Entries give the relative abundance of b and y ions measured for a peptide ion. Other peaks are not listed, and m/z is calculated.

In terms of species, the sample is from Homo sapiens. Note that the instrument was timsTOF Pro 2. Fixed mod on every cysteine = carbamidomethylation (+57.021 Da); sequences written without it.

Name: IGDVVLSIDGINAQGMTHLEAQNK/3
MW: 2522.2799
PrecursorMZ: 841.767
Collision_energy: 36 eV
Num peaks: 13
385.208 55 b4+
484.277 926 b5+
536.266 268 y9++
597.361 256 b6+
684.393 426 b7+
721.346 542 y13++
920.455 475 y17++
963.971 627 y18++
1020.513 999 y19++
1070.047 366 y20++
1071.525 487 y9+
1119.581 554 y21++
1177.094 384 y22++

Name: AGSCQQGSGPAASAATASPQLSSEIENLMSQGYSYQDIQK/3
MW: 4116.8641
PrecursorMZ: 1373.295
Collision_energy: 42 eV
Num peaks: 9
275.171 999 y2+
388.255 524 y3+
776.299 417 b8+
881.436 330 y7+
1159.480 233 b13+
1279.608 281 y22++
1301.554 495 b15+
1402.602 252 b16+
1409.166 534 y25++

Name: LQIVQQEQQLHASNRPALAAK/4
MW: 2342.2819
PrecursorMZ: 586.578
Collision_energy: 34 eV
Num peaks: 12
454.302 726 b4+
499.791 851 y10++
568.320 250 y11++
570.361 818 y6+
624.862 999 y12++
726.462 897 y7+
752.921 863 y14++
881.471 590 y16++
887.471 590 b15++
927.537 601 y9+
998.574 624 y10+
1135.633 601 y11+

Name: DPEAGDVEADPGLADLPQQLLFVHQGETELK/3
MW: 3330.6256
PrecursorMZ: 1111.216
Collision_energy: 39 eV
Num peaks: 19
413.167 608 b4+
470.188 773 b5+
471.238 999 y8++
585.215 700 b6+
650.848 731 y11++
684.284 958 b7+
813.326 546 b8+
883.975 247 y15++
884.363 731 b9+
941.469 453 y8+
998.031 453 y17++
999.390 371 b10+
1033.549 803 y18++
1153.464 93 b12+
1167.129 299 y21++
1260.161 608 y23++
1324.682 639 y24++
1431.730 422 y26++
1495.759 577 y28++

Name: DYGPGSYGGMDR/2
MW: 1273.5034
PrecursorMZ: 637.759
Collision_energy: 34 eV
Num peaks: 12
279.098 721 b2+
421.186 527 y3+
478.208 416 y4+
490.193 278 b5+
535.229 860 y5+
577.225 666 b6+
698.293 611 y6+
740.289 407 b7+
785.325 999 y7+
842.346 721 y8+
939.399 879 y9+
996.420 333 y10+

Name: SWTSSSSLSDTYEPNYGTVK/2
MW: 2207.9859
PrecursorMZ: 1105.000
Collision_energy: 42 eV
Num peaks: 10
462.198 999 b4+
549.230 526 b5+
723.294 505 b7+
778.409 725 y7+
907.452 473 y8+
923.411 347 b9+
1070.515 200 y9+
1171.563 368 y10+
1431.591 536 b13+
1573.738 315 y14+

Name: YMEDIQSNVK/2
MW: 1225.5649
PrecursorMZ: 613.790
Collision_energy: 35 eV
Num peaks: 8
447.256 999 y4+
539.181 823 b4+
575.315 627 y5+
652.265 588 b5+
688.399 960 y6+
803.426 999 y7+
932.468 255 y8+
1063.509 881 y9+

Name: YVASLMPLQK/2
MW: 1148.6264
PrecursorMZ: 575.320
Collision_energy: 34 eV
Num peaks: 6
334.176 326 b3+
485.308 811 y4+
616.349 524 y5+
729.433 603 y6+
816.465 485 y7+
887.502 999 y8+

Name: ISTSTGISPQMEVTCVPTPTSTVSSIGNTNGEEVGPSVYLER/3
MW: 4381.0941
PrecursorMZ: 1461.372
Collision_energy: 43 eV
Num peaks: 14
417.246 209 y3+
580.309 626 y4+
660.356 450 b7+
747.388 483 b8+
863.462 648 y7+
920.484 340 y8+
1054.019 812 y20++
1148.595 758 y10+
1247.109 373 y24++
1331.651 538 b13+
1346.159 834 y26++
1395.693 823 y27++
1475.709 999 y28++
1691.798 571 b16+

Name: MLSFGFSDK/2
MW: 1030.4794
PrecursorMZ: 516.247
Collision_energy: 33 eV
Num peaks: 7
245.132 999 b2+
262.140 726 y2+
349.172 660 y3+
553.262 702 y5+
700.330 363 y6+
787.362 454 y7+
900.446 462 y8+

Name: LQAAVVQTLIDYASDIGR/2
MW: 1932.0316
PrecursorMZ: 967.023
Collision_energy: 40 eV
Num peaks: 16
384.224 522 b4+
460.251 999 y4+
483.293 726 b5+
582.361 738 b6+
710.420 579 b7+
781.384 477 y7+
811.467 409 b8+
896.411 102 y8+
924.551 318 b9+
1009.495 443 y9+
1122.579 988 y10+
1223.627 397 y11+
1351.685 114 y12+
1450.754 522 y13+
1620.859 272 y15+
1691.896 386 y16+